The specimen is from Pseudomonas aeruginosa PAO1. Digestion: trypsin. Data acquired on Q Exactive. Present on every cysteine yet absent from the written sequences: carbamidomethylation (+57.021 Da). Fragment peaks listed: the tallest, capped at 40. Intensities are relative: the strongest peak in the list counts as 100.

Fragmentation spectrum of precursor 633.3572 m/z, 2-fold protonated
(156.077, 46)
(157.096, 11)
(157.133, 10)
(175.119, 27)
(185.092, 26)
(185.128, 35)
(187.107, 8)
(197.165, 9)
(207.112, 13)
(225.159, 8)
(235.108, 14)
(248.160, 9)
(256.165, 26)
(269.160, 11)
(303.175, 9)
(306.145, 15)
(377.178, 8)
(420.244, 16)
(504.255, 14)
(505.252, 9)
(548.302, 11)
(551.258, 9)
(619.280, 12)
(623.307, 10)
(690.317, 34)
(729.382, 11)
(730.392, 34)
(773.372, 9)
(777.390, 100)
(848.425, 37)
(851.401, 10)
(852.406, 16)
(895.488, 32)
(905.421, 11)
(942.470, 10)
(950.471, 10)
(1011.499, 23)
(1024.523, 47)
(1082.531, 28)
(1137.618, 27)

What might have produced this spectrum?
KLESFIQTATK [very high, 99%]

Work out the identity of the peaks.
225.159 is b2-NH3, 248.160 is y2, 420.244 is y4, 504.255 is y9-NH3(2+), 548.302 is y5, 895.488 is y8, 1024.523 is y9, 1137.618 is y10
Probable second peptide in the scan: IAAYAPYENVR (2+, m/z 633.83): 175.119 is y1, 185.128 is b2, 256.165 is b3, 777.390 is y6, 848.425 is y7, 1082.531 is y9